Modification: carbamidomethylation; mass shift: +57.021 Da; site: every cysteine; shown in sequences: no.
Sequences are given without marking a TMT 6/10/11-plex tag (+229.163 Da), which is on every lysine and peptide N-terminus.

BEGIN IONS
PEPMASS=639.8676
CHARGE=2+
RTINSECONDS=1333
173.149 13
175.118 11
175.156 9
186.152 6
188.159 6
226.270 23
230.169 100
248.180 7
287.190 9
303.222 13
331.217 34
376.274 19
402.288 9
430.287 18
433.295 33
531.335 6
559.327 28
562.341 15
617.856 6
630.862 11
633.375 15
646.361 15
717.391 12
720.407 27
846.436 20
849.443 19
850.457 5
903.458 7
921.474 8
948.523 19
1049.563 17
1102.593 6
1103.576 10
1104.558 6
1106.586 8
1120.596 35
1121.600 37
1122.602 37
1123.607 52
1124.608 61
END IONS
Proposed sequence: TVESAEGK - confident
Mods: only the fixed ones | Calculated monoisotopic mass: 1277.7233 Da | Precursor mass error: -2.1 ppm | Share of listed intensity explained: 53% | Bonds covered: 7 of 7 | From protein: TATA element modulatory factor (TMF1, P82094) | Residues: 369-376
Marked peaks: 230.17: whole tag; 303.22: a1; 331.22: b1; 376.27: y1; 402.29: a2; 430.29: b2; 433.30: y2; 531.34: a3; 559.33: b3; 562.34: y3; 630.86: parent-H2O^2; 633.38: y4; 646.36: b4; 717.39: b5; 720.41: y5; 846.44: b6; 849.44: y6; 903.46: b7; 948.52: y7

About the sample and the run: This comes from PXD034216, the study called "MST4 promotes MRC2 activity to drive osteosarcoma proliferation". The sample was prepared from Homo sapiens. The proteins had been digested by trypsin. MS2 spectra: HCD, acquired on Orbitrap Fusion.